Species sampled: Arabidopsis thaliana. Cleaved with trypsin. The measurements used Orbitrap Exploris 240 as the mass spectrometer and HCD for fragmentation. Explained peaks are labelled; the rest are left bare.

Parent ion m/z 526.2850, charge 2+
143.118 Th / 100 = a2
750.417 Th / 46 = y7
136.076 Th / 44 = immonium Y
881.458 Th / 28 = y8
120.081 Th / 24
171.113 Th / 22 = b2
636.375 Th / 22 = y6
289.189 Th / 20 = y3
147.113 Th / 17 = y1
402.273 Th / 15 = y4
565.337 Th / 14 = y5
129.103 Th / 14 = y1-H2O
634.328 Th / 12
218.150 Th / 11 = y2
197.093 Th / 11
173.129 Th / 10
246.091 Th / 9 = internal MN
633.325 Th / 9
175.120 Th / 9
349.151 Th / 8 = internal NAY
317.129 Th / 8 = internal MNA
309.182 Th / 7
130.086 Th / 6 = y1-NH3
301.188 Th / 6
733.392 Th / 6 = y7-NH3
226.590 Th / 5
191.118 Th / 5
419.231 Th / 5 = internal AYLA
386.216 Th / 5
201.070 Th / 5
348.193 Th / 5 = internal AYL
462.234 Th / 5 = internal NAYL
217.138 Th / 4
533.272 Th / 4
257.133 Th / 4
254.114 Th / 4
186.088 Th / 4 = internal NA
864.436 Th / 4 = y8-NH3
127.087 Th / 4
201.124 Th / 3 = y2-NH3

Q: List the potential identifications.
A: GLMNAYLAAK (very high)

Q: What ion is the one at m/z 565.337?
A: m/z 565.337: y5, the last 5 residues (YLAAK), charge 1+.

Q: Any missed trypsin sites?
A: Zero missed sites.

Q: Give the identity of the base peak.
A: The peak at m/z 143.118 comes from a2, that is, the first 2 residues (GL), charge 1+, minus CO.

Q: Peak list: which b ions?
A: b2.